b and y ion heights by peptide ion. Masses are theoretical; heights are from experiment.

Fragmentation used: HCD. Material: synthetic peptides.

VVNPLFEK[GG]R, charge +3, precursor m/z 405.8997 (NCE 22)
175.119 → 4 <y_1>
199.144 → 32 <b_2>
273.653 → 1 <y_3^2>
313.187 → 23 <b_3>
347.188 → 10 <y_4^2>
403.730 → 6 <y_5^2>
410.240 → 22 <b_4>
417.257 → 15 <y_2>
452.256 → 100 <y_6^2>
509.277 → 78 <y_7^2>
523.324 → 9 <b_5>
546.299 → 32 <y_3>
558.812 → 10 <y_8^2>
670.392 → 1 <b_6>
693.368 → 73 <y_4>
806.452 → 9 <y_5>
903.505 → 10 <y_6>

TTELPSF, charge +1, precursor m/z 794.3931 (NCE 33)
166.086 → 2 <y_1>
203.103 → 16 <b_2>
253.118 → 23 <y_2>
332.145 → 34 <b_3>
350.171 → 100 <y_3>
445.229 → 6 <b_4>
463.255 → 8 <y_4>

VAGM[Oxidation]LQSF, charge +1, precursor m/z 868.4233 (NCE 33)
166.086 → 13 <y_1>
171.113 → 7 <b_2>
228.134 → 52 <b_3>
253.118 → 8 <y_2>
375.170 → 100 <b_4>
381.177 → 13 <y_3>
488.254 → 32 <b_5>
494.261 → 9 <y_4>
616.312 → 17 <b_6>

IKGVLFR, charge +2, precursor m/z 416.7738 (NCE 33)
175.119 → 19 <y_1>
242.186 → 2 <b_2>
322.187 → 2 <y_2>
360.232 → 17 <y_6^2>
435.271 → 8 <y_3>
534.340 → 6 <y_4>
591.361 → 100 <y_5>
719.456 → 19 <y_6>

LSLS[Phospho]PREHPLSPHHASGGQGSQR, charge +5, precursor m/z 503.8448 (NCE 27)
175.119 → 9 <y_1>
195.608 → 5 <y_3^2>
201.123 → 2 <b_2>
224.119 → 4 <y_4^2>
288.148 → 3 <y_5^2>
303.178 → 20 <y_2>
390.210 → 26 <y_3>
404.204 → 2 <b_10^3>
433.215 → 2 <b_11^3>
447.231 → 100 <y_4>
492.734 → 7 <y_10^2>
500.734 → 2 <b_8^2>
505.919 → 13 <y_15^3>
511.252 → 4 <b_13^3>
561.263 → 4 <y_11^2>
575.290 → 17 <y_5>
609.628 → 3 <b_16^3>
609.790 → 5 <y_12^2>
647.642 → 8 <b_18^3>
653.306 → 18 <y_13^2>
679.004 → 3 <y_19^3>
689.333 → 3 <y_7>
690.329 → 4 <b_19^3>
709.848 → 5 <y_14^2>
758.374 → 4 <y_15^2>
776.365 → 8 <y_8>
847.402 → 6 <y_9>

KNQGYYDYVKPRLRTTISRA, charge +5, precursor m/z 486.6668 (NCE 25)
186.106 → 1 <b_3^2>
214.616 → 1 <b_4^2>
371.204 → 2 <b_3>
428.225 → 17 <b_4>
433.605 → 2 <y_11^3>
466.628 → 11 <y_12^3>
520.983 → 38 <y_13^3>
559.325 → 100 <y_14^3>
591.289 → 27 <b_5>
613.679 → 67 <y_15^3>
668.034 → 4 <y_16^3>
687.041 → 3 <y_17^3>
754.352 → 2 <b_6>
869.379 → 2 <b_7>

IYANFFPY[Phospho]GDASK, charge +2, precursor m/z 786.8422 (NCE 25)
147.113 → 3 <y_1>
234.145 → 1 <y_2>
277.155 → 38 <b_2>
305.182 → 1 <y_3>
348.192 → 12 <b_3>
409.160 → 5 <y_7^2>
462.235 → 8 <b_4>
477.230 → 1 <y_5>
482.694 → 2 <y_8^2>
556.228 → 3 <y_9^2>
609.303 → 13 <b_5>
613.250 → 1 <y_10^2>
648.768 → 3 <y_11^2>
720.260 → 3 <y_6>
730.300 → 7 <y_12^2>
756.372 → 6 <b_6>
817.313 → 100 <y_7>
964.381 → 82 <y_8>
1111.450 → 23 <y_9>
1225.493 → 25 <y_10>
1296.530 → 30 <y_11>
1459.593 → 1 <y_12>

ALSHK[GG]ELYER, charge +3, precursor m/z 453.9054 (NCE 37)
175.119 → 66 <y_1>
185.128 → 18 <b_2>
234.116 → 2 <y_3^2>
272.160 → 2 <b_3>
304.162 → 29 <y_2>
326.182 → 1 <b_5^2>
409.219 → 5 <b_4>
467.225 → 87 <y_3>
476.248 → 2 <y_6^2>
544.778 → 51 <y_7^2>
580.309 → 68 <y_4>
588.294 → 30 <y_8^2>
644.836 → 2 <y_9^2>
651.357 → 2 <b_5>
709.352 → 100 <y_5>
780.400 → 3 <b_6>
951.489 → 80 <y_6>
1088.548 → 3 <y_7>
1175.580 → 1 <y_8>

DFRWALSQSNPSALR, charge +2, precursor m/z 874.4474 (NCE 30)
175.119 → 11 <y_1>
263.103 → 2 <b_2>
288.203 → 3 <y_2>
419.204 → 6 <b_3>
543.325 → 4 <y_5>
657.368 → 1 <y_6>
676.320 → 2 <b_5>
743.400 → 3 <y_13^2>
744.400 → 3 <y_7>
789.404 → 2 <b_6>
816.934 → 100 <y_14^2>
872.458 → 2 <y_8>
959.490 → 6 <y_9>
1072.575 → 4 <y_10>
1091.527 → 2 <b_9>
1143.612 → 5 <y_11>
1205.570 → 5 <b_10>
1329.691 → 5 <y_12>
1573.776 → 2 <b_14>

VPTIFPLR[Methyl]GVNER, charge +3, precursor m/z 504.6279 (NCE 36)
175.119 → 11 <y_1>
197.128 → 6 <b_2>
298.176 → 1 <b_3>
372.709 → 1 <y_6^2>
477.778 → 18 <y_8^2>
551.312 → 36 <y_9^2>
574.294 → 7 <y_5>
607.854 → 55 <y_10^2>
658.378 → 100 <y_11^2>
706.904 → 27 <y_12^2>

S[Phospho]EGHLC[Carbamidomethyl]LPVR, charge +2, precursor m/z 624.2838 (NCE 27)
175.119 → 23 <y_1>
371.240 → 43 <y_3>
447.753 → 100 <y_7^2>
476.263 → 64 <y_8^2>
484.324 → 23 <y_4>
491.129 → 21 <b_4>
540.785 → 31 <y_9^2>
604.213 → 12 <b_5>
644.355 → 87 <y_5>
757.439 → 74 <y_6>
764.243 → 5 <b_6>
877.327 → 11 <b_7>
894.498 → 15 <y_7>
951.519 → 7 <y_8>

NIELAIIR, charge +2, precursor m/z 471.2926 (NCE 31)
175.119 → 10 <y_1>
228.134 → 18 <b_2>
288.203 → 5 <y_2>
357.177 → 7 <b_3>
401.287 → 6 <y_3>
472.324 → 22 <y_4>
585.408 → 37 <y_5>
714.451 → 100 <y_6>
827.535 → 2 <y_7>